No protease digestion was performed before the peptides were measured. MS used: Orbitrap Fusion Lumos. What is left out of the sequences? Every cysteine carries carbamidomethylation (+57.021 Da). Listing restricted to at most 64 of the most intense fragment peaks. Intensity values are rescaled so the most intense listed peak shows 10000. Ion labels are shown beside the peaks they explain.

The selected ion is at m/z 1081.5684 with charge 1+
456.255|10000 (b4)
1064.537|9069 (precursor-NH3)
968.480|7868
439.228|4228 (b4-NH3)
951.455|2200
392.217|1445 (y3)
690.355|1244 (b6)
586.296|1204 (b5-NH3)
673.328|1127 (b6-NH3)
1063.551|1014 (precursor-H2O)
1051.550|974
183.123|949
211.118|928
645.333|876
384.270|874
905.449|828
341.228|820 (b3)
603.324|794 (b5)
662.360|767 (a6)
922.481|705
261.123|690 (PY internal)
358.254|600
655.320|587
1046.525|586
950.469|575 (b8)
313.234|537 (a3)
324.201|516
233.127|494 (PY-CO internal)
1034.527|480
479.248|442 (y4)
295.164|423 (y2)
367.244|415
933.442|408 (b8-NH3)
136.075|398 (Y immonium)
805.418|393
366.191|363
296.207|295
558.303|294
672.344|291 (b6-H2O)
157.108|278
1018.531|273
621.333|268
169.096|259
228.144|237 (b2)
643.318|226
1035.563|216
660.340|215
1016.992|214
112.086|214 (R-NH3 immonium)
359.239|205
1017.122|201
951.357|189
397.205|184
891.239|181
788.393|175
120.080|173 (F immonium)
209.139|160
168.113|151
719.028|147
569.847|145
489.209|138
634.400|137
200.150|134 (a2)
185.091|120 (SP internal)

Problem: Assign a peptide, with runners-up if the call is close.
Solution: RAIDFSPYL
Confidence: 99%
Other contenders: none found

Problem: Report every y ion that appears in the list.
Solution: y2, y3 and y4.

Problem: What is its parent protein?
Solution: CCAAT/enhancer-binding protein beta (CEBPB, P17676, Homo sapiens), residues 71 to 79.